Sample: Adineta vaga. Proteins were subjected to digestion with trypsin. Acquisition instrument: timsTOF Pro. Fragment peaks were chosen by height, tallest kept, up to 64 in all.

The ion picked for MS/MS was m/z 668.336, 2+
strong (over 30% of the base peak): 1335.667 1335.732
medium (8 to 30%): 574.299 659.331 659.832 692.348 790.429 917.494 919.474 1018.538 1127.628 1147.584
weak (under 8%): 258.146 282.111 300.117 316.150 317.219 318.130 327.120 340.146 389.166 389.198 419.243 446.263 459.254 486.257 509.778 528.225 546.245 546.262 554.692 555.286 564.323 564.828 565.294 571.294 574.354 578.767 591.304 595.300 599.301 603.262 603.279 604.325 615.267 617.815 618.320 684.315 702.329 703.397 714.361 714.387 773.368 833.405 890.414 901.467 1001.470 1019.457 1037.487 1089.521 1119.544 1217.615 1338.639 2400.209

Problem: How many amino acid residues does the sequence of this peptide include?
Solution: Residue count: 12.

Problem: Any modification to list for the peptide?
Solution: Modifications to report: none.

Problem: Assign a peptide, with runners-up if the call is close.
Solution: TSEVESEKEVAK
Probability correct: 99%
Next best: n/a

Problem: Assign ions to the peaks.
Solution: 300.12 [b3-H2O+], 316.15 [internal SEV], 317.22 [y3+], 318.13 [b3+], 446.26 [y4+], 486.26 [internal EKEV], 509.78 [y9++], 528.23 [b5-H2O+], 546.25 [b5+], 565.29 [y10-H2O++], 574.30 [y10++], 574.35 [y5+], 615.27 [b6-H2O+], 617.82 [y11++], 618.32 [y11++ 13C], 659.33 [prec-H2O++], 659.83 [prec-NH3++], 703.40 [y6+], 790.43 [y7+], 890.41 [b8+], 901.47 [y8-H2O+], 919.47 [y8+], 1018.54 [y9+], 1019.46 [b9+], 1147.58 [y10+], 1335.67 [prec+]

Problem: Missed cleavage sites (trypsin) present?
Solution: The sequence shows 1: after K8.

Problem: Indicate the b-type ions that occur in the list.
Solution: b3, b5, b8 and b9.

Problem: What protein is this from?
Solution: Spondin-1 (EDS130_LOCUS2732, A0A814A8T2, Adineta ricciae), residues 1130 to 1141 (not unique: other genes encoding it, 11).